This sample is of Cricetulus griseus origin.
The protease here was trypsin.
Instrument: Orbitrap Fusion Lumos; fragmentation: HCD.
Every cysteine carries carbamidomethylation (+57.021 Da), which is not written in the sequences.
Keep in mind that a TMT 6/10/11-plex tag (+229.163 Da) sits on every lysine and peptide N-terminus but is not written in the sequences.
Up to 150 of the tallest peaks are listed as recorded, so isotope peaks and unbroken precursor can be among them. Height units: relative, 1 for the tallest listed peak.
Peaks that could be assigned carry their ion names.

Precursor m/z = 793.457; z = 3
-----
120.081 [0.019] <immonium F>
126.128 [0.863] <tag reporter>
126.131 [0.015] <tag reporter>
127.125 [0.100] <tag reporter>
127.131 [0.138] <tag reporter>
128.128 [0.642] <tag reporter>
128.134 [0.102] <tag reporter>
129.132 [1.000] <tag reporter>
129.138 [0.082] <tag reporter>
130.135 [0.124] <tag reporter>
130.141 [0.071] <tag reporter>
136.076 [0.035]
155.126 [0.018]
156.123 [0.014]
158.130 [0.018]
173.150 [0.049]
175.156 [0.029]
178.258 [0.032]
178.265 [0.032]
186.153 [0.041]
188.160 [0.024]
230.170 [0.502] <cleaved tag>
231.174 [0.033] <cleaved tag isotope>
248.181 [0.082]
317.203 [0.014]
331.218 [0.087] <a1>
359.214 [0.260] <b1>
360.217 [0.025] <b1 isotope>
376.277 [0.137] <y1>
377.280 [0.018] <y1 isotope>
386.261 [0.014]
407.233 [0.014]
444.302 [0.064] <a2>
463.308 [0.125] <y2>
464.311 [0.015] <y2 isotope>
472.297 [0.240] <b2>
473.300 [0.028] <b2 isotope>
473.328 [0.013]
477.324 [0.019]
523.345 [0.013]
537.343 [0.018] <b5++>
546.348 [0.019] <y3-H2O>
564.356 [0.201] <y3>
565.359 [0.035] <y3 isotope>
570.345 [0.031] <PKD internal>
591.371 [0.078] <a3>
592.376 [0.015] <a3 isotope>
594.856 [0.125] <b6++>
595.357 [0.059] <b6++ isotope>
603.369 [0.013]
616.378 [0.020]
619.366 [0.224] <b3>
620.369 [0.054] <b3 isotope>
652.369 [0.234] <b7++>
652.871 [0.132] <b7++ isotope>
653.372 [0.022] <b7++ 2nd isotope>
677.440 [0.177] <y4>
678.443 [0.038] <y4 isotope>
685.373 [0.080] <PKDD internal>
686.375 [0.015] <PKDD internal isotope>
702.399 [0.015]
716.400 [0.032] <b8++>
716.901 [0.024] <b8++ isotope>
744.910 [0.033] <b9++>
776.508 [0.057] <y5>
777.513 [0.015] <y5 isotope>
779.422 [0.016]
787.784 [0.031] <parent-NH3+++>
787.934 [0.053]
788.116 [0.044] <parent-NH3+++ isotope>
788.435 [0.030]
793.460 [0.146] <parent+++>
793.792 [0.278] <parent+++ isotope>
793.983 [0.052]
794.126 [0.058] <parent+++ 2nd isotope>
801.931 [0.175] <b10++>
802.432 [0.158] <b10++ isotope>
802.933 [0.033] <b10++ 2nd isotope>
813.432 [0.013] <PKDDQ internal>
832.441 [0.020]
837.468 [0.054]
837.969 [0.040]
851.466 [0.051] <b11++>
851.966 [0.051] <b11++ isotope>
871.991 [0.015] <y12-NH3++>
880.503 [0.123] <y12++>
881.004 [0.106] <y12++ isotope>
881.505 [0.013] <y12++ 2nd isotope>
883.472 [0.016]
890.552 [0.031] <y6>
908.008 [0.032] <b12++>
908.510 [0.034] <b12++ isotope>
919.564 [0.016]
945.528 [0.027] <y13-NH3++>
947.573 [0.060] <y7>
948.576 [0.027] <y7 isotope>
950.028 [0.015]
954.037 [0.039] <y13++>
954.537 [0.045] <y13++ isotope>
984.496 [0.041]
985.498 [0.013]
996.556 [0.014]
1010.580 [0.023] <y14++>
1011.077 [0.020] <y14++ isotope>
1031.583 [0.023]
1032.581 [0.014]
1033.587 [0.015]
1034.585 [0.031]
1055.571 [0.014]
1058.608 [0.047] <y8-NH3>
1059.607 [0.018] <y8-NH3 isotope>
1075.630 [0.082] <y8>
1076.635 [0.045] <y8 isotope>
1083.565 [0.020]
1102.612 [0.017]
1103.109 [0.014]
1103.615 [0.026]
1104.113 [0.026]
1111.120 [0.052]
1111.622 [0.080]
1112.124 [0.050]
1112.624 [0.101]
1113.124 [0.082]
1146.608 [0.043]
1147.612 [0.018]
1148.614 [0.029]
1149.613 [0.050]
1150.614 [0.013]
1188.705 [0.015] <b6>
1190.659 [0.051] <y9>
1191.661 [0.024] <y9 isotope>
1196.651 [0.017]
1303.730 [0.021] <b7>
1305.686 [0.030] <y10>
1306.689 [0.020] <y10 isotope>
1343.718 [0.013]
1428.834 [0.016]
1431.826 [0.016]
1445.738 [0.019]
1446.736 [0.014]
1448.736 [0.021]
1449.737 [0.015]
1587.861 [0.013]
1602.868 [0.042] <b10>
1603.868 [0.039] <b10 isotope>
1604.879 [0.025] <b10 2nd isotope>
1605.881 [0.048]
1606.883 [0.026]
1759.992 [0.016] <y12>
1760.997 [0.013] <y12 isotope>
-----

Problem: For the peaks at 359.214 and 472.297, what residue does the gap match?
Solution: Observed difference: 113.083. Matching residue: leucine or isoleucine (L/I). Residue mass: 113.084.

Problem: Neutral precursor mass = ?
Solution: 2377.349 Da, from (m/z − 1.00728) × 3.

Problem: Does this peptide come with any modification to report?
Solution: Nope.

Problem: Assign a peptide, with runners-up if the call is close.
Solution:
- ELFPKDDQGNVLTSK (confident)

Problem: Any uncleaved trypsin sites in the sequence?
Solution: Yes, 1: after K5.

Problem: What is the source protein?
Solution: Aldose reductase-related protein 2 (AKR1B8, O08782), residues 121 to 135.

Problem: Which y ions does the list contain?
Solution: y1, y2, y3, y4, y5, y6, y7, y8, y9, y10, y12, y13 and y14.

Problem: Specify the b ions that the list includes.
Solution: b1, b2, b3, b5, b6, b7, b8, b9, b10, b11 and b12.